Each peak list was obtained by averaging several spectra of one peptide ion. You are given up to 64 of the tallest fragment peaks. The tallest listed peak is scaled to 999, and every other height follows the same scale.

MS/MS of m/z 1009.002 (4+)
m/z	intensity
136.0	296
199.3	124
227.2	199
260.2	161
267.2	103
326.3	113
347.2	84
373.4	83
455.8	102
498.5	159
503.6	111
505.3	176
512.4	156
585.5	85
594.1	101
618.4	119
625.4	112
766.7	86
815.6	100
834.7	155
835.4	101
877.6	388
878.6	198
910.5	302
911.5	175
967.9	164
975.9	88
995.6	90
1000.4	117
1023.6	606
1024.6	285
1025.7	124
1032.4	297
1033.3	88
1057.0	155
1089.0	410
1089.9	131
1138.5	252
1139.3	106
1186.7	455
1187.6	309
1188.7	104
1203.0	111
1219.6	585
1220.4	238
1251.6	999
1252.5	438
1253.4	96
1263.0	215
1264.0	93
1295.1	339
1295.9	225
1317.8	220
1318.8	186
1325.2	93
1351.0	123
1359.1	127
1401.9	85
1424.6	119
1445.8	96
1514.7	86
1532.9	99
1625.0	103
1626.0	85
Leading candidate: ASVTHEGNNLYMQSPEVLEQM[Oxidation]TRPNLSIPMFELLK - strong, 95%
Molecular formula: C176H282N46O56S3
Theoretical neutral mass: 4031.9795 Da
Explained intensity: 60%
Order not fixed by the main ion series: A1-E6, G7-N9, Q20-R23, P24-I28, P29-E32, L34-K35
Explained peaks: 260.2 -> y2, 373.4 -> y3, 455.8 -> b9++, 512.4 -> b10++, 594.1 -> b11++, 625.4 -> b6, 815.6 -> b15++, 834.7 -> y21+++, 877.6 -> y7, 878.6 -> y7 M+1, 910.5 -> b9, 911.5 -> b9 M+1, 967.9 -> y16++, 995.6 -> a10, 1023.6 -> b10, 1024.6 -> b10 M+1, 1032.4 -> y17++, 1089.0 -> y18++, 1138.5 -> y19++, 1186.7 -> b11, 1187.6 -> b11 M+1, 1203.0 -> y20++, 1251.6 -> y21++, 1295.1 -> y22++, 1317.8 -> b12, 1318.8 -> b12 M+1, 1359.1 -> y23++, 1401.9 -> y12, 1424.6 -> y24++, 1445.8 -> b13, 1514.7 -> b14-H2O, 1532.9 -> b14

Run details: Source species: Zea mays. The peptide ions were fragmented by HCD. Fragment tolerance: 0.5 m/z.